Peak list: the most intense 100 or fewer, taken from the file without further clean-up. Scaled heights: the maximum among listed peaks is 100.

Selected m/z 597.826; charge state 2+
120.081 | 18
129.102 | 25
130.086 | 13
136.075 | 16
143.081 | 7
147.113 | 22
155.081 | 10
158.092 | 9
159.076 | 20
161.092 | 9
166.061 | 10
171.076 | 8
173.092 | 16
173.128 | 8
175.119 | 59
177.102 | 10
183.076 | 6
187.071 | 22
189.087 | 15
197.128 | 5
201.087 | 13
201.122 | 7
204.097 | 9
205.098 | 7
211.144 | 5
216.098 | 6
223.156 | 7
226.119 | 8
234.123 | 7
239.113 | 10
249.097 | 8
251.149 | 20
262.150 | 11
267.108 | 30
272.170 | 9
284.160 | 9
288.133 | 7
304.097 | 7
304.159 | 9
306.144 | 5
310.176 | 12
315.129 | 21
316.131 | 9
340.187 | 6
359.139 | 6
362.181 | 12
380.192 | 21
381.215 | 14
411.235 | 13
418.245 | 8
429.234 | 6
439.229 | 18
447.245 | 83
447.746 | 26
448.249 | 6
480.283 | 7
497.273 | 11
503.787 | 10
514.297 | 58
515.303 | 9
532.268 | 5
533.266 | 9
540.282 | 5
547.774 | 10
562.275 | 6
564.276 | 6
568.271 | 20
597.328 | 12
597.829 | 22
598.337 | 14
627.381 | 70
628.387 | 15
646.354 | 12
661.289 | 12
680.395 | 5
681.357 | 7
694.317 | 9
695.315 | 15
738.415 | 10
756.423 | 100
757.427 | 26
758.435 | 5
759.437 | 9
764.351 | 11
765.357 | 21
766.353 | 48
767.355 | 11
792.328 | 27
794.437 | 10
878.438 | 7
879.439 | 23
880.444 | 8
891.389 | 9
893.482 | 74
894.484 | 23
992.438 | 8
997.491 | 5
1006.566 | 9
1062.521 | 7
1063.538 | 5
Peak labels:
mz,ion
175.119,y1+ +R
304.159,y2+ +E
514.297,y4+ +PL
627.381,y5+ +L
756.423,y6+ +E
893.482,y7+ +H
447.245,y7++
1006.566,y8+ +I
503.787,y8++
189.087,b2+ +ST
439.229,b4+ +IH
568.271,b5+ +E
681.357,b6+ +L
158.092,y1-NH3+
497.273,y4-NH3+
738.415,y6-H2O+
171.076,b2-H2O+
284.160,b3-H2O+
161.092,a2+
411.235,a4+
597.829,precursor++
211.144,internal LP
223.156,internal IH-CO
239.113,internal HE-CO
249.097,internal HE-H2O
251.149,internal IH
267.108,internal HE
340.187,internal ELP
362.181,internal IHE-H2O
380.192,internal IHE
447.746,y7++ 13C
448.249,y7++ 13C2
515.303,y4+ 13C
628.387,y5+ 13C
757.427,y6+ 13C
758.435,y6+ 13C2
894.484,y7+ 13C
Best match: STIHELPLER (confidence 0.99)
Molecular formula: C52H87N15O17; Matched intensity: 54%; Bonds covered: 7 of 9; Protein's organism: Mus musculus; Neutral mass: 1193.637 Da
Probable co-eluting peptide: GFTVMNENER, charge 2, m/z 598.77; its peaks: b2+ 205.098, b3+ 306.144, y5+ 661.289, y6+ 792.328, y8+ 992.438

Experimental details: Taxon: Mus musculus. Experimental condition: material: male germ cells; time: round spermatids; fraction: fraction 1. Protein cleavage by trypsin. The instrument was Q Exactive HF, and the fragmentation method was HCD.